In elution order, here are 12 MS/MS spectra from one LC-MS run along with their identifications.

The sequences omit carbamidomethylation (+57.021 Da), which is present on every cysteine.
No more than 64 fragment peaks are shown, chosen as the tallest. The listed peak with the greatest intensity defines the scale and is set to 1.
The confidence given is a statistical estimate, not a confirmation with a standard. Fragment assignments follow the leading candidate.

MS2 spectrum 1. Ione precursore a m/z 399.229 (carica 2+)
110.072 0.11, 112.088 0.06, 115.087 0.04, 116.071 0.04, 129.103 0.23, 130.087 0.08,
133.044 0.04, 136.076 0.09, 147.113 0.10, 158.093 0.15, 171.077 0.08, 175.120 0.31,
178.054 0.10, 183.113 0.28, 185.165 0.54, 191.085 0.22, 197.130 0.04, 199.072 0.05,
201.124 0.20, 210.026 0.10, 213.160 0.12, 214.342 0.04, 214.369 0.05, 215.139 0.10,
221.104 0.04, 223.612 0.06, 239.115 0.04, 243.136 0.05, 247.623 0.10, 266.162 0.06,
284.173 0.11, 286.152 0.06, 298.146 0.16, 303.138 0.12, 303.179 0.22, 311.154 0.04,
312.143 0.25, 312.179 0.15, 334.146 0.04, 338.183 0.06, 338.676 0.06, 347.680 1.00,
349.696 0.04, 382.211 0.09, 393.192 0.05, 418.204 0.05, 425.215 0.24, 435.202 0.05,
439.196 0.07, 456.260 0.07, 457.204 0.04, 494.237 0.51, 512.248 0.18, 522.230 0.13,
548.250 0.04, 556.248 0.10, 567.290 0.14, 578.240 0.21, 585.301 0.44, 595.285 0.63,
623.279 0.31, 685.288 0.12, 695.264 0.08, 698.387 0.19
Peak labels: 110.072 [immonium H] | 129.103 [y1-H2O] | 130.087 [y1-NH3] | 147.113 [y1] | 185.165 [a2] | 213.160 [b2] | 266.162 [y2-H2O] | 284.173 [y2] | 349.696 [y6++] | 439.196 [internal EATH] | 456.260 [y4] | 567.290 [y5-H2O] | 585.301 [y5] | 698.387 [y6]
Sequences that fit:
* VIEATHK: 0.98
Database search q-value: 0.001; Protein match: E3 ubiquitin/ISG15 ligase TRIM25-like isoform X2 (ftr30, A0AC58I1B9)

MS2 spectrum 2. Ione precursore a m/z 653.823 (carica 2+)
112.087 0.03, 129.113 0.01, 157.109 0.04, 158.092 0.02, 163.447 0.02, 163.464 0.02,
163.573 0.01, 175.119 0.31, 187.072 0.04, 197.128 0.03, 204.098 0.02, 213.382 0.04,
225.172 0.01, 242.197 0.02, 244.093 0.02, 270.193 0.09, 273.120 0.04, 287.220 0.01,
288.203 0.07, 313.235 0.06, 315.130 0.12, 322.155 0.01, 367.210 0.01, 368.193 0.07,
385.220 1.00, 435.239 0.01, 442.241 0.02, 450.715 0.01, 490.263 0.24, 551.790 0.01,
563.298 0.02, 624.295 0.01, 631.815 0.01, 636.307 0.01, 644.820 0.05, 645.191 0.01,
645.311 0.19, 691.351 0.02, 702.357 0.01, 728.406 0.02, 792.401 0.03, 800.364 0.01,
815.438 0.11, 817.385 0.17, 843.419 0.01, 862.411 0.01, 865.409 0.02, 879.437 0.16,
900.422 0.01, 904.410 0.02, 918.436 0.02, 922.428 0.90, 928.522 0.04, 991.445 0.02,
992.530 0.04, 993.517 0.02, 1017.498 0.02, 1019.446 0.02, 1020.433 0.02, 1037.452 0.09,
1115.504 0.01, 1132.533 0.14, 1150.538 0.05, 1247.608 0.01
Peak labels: 112.087 [immonium R-NH3] | 129.113 [immonium R] | 157.109 [y1-H2O] | 158.092 [y1-NH3] | 175.119 [y1] | 187.072 [b2] | 315.130 [b3] | 322.155 [y2] | 435.239 [y3] | 551.790 [y9-H2O++] | 563.298 [y4] | 644.820 [p-H2O++] | 645.311 [p-NH3++] | 691.351 [y5] | 728.406 [y6-CH4SO] | 792.401 [y6] | 815.438 [y7-CH4SO] | 862.411 [y7-NH3] | 879.437 [y7] | 928.522 [y8-CH4SO] | 1115.504 [b10-NH3] | 1132.533 [b10]
Sequences that fit:
* ADQISTQQLM(+15.99)R: 0.99
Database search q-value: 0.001; Protein match: EH domain-containing protein 1a isoform X1 (ehd1a, A0AC58H618)

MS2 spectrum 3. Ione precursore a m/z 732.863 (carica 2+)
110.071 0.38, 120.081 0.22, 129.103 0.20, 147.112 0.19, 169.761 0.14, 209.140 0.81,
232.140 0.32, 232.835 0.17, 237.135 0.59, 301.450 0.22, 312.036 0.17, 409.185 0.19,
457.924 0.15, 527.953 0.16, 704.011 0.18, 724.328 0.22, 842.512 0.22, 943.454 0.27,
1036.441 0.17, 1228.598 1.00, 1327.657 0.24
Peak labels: 110.071 [immonium H] | 209.140 [a2] | 232.140 [y2] | 237.135 [b2] | 409.185 [b4] | 943.454 [y10] | 1228.598 [y13] | 1327.657 [y14]
Sequences that fit:
* HVGDLGNISAGPDGR: 0.90
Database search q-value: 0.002; Protein match: Copper chaperone for superoxide dismutase isoform X1 (ccs, A0AC58FYM8)

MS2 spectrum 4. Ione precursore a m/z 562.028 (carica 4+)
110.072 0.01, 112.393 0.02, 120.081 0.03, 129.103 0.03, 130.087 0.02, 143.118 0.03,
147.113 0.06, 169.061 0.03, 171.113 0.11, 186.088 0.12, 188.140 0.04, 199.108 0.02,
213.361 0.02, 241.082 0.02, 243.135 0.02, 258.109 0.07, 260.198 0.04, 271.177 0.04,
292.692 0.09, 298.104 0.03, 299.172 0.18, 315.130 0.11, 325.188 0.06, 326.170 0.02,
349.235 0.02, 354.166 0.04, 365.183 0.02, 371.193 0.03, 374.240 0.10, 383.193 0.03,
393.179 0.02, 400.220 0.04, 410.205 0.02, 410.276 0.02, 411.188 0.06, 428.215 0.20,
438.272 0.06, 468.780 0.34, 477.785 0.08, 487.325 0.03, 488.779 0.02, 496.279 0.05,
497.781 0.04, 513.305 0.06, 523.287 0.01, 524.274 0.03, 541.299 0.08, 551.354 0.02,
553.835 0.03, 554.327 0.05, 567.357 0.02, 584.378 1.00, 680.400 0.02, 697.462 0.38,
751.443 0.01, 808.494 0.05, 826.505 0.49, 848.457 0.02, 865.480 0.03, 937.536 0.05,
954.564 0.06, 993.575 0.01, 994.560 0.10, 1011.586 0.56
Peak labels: 120.081 [immonium F] | 129.103 [y1-H2O] | 130.087 [y1-NH3] | 147.113 [y1] | 169.061 [b2-NH3] | 186.088 [b2] | 298.104 [b3-NH3] | 315.130 [b3] | 400.220 [a4] | 410.205 [b4-H2O] | 411.188 [b4-NH3] | 428.215 [b4] | 513.305 [a5] | 523.287 [b5-H2O] | 524.274 [b5-NH3] | 541.299 [b5]
Sequences that fit:
* ANEILSDIFYKEDLNWM(+15.99)K: 0.85
Probable co-eluting peptide: IGQELPINIK/2 at m/z 562.84, with 171.113 [b2] | 260.198 [y2] | 299.172 [b3] | 374.240 [y3] | 487.325 [y4] | 584.378 [y5] | 697.462 [y6] | 826.505 [y7] | 865.480 [b8] | 954.564 [y8] | 1011.586 [y9]

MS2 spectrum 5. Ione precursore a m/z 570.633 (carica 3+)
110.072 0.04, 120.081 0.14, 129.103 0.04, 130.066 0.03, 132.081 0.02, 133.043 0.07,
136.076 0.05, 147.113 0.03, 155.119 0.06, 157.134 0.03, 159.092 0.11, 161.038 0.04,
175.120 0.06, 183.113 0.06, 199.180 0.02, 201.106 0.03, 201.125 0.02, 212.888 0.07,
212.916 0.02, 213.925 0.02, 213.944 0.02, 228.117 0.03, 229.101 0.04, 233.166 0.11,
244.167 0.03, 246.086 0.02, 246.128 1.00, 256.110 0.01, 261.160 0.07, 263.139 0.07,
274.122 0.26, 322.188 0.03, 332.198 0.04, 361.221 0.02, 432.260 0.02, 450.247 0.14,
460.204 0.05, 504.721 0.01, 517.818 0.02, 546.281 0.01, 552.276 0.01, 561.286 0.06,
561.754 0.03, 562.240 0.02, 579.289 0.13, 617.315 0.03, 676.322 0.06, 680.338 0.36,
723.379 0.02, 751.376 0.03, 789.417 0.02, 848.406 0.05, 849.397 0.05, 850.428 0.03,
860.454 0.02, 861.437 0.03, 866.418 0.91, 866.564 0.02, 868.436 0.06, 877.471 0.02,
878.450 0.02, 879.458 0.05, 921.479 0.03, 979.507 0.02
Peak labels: 110.072 [immonium H] | 175.120 [y1] | 361.221 [y3] | 432.260 [y4] | 676.322 [y6] | 680.338 [b7] | 723.379 [a8] | 751.376 [b8] | 789.417 [y7] | 850.428 [b9] | 860.454 [y8] | 921.479 [b10]
Sequences that fit:
* ASAALHEAVALDEAVSR: 0.90
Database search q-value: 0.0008; Protein match: Alkaline phosphatase, tissue-nonspecific isozyme isoform X1 (alp3, A0AC58H9U2)

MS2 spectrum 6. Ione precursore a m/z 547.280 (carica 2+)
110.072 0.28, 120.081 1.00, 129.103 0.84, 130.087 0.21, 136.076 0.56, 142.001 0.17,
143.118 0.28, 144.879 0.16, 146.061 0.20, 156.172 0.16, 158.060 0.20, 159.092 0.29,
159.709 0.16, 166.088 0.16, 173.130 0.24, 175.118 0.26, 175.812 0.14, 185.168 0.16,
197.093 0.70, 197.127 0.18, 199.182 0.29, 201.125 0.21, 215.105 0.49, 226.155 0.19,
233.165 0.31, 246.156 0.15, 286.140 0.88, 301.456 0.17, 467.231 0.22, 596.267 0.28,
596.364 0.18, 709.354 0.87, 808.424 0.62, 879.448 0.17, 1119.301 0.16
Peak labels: 136.076 [immonium Y] | 175.118 [y1] | 197.093 [b2-H2O] | 215.105 [b2] | 286.140 [b3] | 467.231 [y3] | 596.267 [y4] | 709.354 [y5] | 808.424 [y6] | 879.448 [y7]
Sequences that fit:
* (+42.01)-TAAVLEEYR: 0.99
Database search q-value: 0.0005; Protein match: N-acylglucosamine 2-epimerase (renbp, B0S6K7)

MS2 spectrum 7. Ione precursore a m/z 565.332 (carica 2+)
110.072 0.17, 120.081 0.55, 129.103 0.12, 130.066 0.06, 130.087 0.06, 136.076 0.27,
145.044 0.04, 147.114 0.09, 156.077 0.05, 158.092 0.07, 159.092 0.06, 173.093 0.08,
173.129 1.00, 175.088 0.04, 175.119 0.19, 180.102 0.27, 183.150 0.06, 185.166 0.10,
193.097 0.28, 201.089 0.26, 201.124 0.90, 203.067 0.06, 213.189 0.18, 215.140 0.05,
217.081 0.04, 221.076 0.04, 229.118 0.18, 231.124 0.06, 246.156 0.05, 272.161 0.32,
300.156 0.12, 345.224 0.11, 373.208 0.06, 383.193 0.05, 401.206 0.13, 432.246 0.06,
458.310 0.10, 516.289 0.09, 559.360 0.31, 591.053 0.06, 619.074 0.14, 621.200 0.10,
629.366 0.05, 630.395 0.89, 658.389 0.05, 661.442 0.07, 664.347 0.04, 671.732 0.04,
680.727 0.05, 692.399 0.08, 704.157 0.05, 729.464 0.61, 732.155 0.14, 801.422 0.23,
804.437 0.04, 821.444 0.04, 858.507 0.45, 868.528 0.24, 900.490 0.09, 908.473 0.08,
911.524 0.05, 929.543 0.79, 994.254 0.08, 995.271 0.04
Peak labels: 158.092 [y1-NH3] | 173.093 [internal AT] | 173.129 [a2] | 175.119 [y1] | 201.089 [internal AE] | 201.124 [b2] | 215.140 [internal TL] | 229.118 [internal EV] | 246.156 [y2] | 272.161 [b3] | 300.156 [internal AEV] | 345.224 [y3] | 373.208 [a4] | 383.193 [b4-H2O] | 401.206 [b4] | 458.310 [y4] | 559.360 [y5] | 630.395 [y6] | 729.464 [y7] | 858.507 [y8] | 929.543 [y9]
Sequences that fit:
* SLAEVATLVAR: 0.99
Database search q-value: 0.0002; Protein match: Nicastrin (ncstn, Q5XLR3)

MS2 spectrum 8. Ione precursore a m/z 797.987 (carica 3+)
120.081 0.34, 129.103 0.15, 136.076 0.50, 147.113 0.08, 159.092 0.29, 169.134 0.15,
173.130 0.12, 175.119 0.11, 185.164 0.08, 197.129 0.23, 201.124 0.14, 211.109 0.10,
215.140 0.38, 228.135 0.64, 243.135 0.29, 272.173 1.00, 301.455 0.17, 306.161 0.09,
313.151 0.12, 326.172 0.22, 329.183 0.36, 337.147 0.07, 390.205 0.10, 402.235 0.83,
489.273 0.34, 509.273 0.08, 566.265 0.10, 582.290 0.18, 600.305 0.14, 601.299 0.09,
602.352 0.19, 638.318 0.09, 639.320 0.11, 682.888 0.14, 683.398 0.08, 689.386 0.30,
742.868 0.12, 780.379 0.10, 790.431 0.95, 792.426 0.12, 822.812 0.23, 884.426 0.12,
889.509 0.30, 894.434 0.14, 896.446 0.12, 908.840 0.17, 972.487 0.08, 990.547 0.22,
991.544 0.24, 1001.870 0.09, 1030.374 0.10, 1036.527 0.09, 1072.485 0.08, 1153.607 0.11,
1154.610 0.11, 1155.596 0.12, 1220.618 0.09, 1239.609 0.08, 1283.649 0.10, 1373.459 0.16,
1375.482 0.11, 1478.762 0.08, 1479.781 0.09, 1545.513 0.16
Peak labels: 120.081 [immonium F] | 159.092 [immonium W] | 175.119 [y1] | 215.140 [a2] | 243.135 [b2] | 272.173 [y2] | 326.172 [internal PEV] | 390.205 [b3] | 822.812 [y13++] | 908.840 [y15++] | 1001.870 [y16++] | 1030.374 [y8]
Sequences that fit:
* ELFWGDPEVECHACDCDPR: 0.90
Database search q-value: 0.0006; Protein match: Laminin subunit beta-1b precursor (lamb1b, F1REL9)
Probable co-eluting peptide: VQTPSSPQSPVEYTVTSLSPGTK/3 at m/z 797.41, with 147.113 [y1] | 228.135 [b2] | 329.183 [b3] | 402.235 [y4] | 600.305 [b6] | 602.352 [y6] | 689.386 [y7] | 790.431 [y8] | 990.547 [y10] | 1153.607 [y11]

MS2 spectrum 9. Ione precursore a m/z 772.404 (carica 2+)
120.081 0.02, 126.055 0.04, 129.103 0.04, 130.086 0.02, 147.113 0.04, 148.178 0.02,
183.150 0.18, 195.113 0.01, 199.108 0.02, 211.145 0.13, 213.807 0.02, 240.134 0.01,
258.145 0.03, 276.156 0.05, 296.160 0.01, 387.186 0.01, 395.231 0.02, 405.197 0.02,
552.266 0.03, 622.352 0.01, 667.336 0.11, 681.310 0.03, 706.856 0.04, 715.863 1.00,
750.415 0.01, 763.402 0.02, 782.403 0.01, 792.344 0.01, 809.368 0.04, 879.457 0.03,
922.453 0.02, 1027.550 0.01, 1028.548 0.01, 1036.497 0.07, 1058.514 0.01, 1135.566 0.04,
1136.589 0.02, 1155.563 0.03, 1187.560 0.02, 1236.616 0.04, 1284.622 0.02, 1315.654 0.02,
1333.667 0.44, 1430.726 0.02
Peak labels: 120.081 [immonium F] | 129.103 [y1-H2O] | 130.086 [y1-NH3] | 147.113 [y1] | 183.150 [a2] | 195.113 [internal PP] | 199.108 [internal PT] | 211.145 [b2] | 258.145 [y2-H2O] | 276.156 [y2] | 296.160 [internal PPT] | 387.186 [y3-H2O] | 395.231 [internal PPTV] | 405.197 [y3] | 552.266 [y4] | 622.352 [b6] | 667.336 [y11++] | 681.310 [y5] | 706.856 [y12-H2O++] | 715.863 [y12++] | 763.402 [p-H2O++] | 792.344 [y6-NH3] | 809.368 [y6] | 922.453 [y7] | 1036.497 [y8] | 1135.566 [y9] | 1236.616 [y10] | 1315.654 [y11-H2O] | 1333.667 [y11] | 1430.726 [y12]
Sequences that fit:
* IPPTVNLQEFEEK: 0.99
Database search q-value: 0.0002; Protein match: Aminoacylase-1 isoform X1 (acy1, A0AC58IDX9)

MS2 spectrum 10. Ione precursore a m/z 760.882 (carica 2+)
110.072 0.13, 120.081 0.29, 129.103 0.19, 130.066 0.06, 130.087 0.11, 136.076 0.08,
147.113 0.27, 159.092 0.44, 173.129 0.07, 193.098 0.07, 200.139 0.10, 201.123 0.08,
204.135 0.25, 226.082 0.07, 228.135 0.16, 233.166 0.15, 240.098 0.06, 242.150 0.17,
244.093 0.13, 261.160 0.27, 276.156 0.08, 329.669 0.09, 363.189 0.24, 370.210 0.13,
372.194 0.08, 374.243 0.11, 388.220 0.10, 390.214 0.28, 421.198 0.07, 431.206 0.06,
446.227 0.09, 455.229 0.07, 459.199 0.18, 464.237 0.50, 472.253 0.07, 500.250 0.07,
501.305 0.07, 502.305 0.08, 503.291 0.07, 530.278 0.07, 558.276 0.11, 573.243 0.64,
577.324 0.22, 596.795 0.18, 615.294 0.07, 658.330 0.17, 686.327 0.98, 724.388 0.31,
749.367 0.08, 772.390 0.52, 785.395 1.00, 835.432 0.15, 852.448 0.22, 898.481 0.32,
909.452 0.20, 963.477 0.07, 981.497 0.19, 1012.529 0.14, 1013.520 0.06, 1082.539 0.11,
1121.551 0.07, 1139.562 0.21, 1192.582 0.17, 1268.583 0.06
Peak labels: 110.072 [immonium H] | 159.092 [immonium W] | 455.229 [y6++] | 596.795 [y8++] | 772.390 [y5] | 909.452 [y6] | 1192.582 [y8]
Sequences that fit:
* LTNPWHPWWQR: 0.90
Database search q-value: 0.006; Protein match: Alpha-amylase (amy2al2, Q6DHR7)

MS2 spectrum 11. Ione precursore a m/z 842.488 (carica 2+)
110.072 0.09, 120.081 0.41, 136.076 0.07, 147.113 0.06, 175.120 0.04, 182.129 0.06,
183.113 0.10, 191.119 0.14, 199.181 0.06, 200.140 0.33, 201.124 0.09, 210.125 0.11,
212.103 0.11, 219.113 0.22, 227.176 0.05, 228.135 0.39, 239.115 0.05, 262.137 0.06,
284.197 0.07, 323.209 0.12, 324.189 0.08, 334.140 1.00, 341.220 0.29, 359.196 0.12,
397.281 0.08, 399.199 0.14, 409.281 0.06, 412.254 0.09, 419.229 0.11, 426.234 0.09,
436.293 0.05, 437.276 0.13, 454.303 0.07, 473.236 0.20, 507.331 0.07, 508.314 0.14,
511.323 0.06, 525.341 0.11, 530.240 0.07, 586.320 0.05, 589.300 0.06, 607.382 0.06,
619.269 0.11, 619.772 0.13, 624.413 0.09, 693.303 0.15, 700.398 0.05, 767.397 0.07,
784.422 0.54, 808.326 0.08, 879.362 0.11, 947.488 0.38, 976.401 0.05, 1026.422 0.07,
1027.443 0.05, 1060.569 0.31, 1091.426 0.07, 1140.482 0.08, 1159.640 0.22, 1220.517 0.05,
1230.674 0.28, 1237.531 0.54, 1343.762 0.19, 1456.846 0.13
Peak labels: 136.076 [immonium Y] | 147.113 [y1] | 199.181 [internal II-CO] | 200.140 [a2] | 210.125 [b2-H2O] | 212.103 [internal NP] | 227.176 [internal II] | 228.135 [b2] | 262.137 [y2] | 284.197 [internal IAV] | 323.209 [b3-H2O] | 324.189 [b3-NH3] | 341.220 [b3] | 359.196 [y3] | 397.281 [internal VIIA] | 426.234 [internal PTIN] | 436.293 [b4-H2O] | 437.276 [b4-NH3] | 454.303 [b4] | 473.236 [y4] | 507.331 [b5-H2O] | 508.314 [b5-NH3] | 525.341 [b5] | 586.320 [y5] | 607.382 [b6-NH3] | 624.413 [b6] | 767.397 [y7-NH3] | 784.422 [y7] | 947.488 [y8] | 1060.569 [y9] | 1159.640 [y10] | 1230.674 [y11] | 1343.762 [y12] | 1456.846 [y13]
Sequences that fit:
* QVIIAVLYPTINPDK: 0.99
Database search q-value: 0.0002; Protein match: Uncharacterized protein LOC101886059 (si:ch211-271e10.2, A0A8M1P9Z6)
Probable co-eluting peptide: FADLPNFADYMHDK/2 at m/z 842.38, with 219.113 [b2] | 334.140 [b3] | 399.199 [y3] | 530.240 [y4] | 693.303 [y5] | 808.326 [y6] | 1140.482 [y9] | 1237.531 [y10]

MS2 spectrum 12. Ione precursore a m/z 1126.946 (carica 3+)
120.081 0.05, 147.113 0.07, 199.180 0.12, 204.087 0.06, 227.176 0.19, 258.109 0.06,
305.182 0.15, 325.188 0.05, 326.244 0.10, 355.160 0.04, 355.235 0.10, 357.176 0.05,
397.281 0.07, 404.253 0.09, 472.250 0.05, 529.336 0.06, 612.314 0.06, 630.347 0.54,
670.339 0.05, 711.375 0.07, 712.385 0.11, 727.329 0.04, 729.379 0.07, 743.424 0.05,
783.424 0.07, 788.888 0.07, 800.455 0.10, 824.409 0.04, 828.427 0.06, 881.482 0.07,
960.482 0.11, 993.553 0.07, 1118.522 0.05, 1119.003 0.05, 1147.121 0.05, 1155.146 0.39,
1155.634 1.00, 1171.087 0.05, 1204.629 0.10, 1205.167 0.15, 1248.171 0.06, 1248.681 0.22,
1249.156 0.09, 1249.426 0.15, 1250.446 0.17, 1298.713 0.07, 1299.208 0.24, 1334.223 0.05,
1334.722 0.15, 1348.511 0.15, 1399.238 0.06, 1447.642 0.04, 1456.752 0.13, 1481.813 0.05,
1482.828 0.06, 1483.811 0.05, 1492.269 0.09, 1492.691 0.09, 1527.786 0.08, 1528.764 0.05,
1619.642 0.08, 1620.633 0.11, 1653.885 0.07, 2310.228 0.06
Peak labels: 120.081 [immonium F] | 147.113 [y1] | 199.180 [a2] | 227.176 [b2] | 258.109 [internal AAD] | 325.188 [internal PNI] | 326.244 [b3] | 355.235 [internal IVAA] | 357.176 [internal VAAD] | 397.281 [b4] | 529.336 [y5] | 712.385 [b7] | 783.424 [b8] | 1155.146 [y22++] | 1248.171 [y24++] | 1298.713 [y25++] | 1334.223 [y26++] | 1334.722 [y26++ 13C] | 1481.813 [y14] | 1482.828 [y14 13C] | 1653.885 [y16]
Sequences that fit:
* IIVAADEATSVPNIFAIGDIGEGRPELTPTAIK: 0.90
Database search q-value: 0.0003; Protein match: thioredoxin-disulfide reductase (NADPH) (txnrd2.2, A0AB13A3F5)

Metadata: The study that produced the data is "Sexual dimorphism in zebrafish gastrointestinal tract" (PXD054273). Species of origin: Danio rerio. Experimental condition: material: gastrointestinal tract. Enzyme: trypsin. Fragment spectra were generated by HCD and measured on Q Exactive HF.